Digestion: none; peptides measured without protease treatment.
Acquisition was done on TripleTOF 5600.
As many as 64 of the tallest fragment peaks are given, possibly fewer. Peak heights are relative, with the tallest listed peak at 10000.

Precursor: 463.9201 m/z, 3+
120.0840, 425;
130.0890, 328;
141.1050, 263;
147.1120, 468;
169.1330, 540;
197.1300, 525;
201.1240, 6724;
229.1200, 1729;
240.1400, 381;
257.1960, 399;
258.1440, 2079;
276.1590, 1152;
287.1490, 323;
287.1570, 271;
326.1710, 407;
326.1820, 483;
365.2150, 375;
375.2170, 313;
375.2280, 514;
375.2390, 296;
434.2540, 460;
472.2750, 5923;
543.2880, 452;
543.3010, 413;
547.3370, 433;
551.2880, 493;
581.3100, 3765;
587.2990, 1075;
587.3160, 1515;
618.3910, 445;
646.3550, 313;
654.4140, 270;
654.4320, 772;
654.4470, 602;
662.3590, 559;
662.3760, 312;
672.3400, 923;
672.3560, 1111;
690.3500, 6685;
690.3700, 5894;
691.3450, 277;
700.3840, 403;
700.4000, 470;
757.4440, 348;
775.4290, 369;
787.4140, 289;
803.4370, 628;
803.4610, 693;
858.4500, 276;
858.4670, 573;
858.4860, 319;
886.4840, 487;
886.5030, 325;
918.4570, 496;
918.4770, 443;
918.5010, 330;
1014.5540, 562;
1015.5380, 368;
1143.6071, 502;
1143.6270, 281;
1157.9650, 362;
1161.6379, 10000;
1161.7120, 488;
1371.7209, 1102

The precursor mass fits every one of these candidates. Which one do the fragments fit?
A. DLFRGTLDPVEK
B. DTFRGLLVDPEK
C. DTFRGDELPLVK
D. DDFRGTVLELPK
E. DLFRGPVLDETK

Option: A; peptide: DLFRGTLDPVEK.

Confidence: confident
Identified fragments: 130.0890 = y1-NH3, 147.1120 = y1, 169.1330 = int PV-CO, 197.1300 = int PV, 201.1240 = a2, 229.1200 = b2, 258.1440 = y2-H2O, 276.1590 = y2, 326.1710 = int LDP, 375.2280 = y3, 472.2750 = y4, 581.3100 = y10 2+, 587.2990 = y5, 662.3590 = a6, 672.3400 = b6-H2O, 690.3500 = b6, 691.3450 = b6 isotope, 700.3840 = y6, 803.4370 = b7, 858.4500 = y8, 918.4770 = b8, 1014.5540 = y9, 1015.5380 = b9, 1143.6071 = y10-H2O, 1161.6379 = y10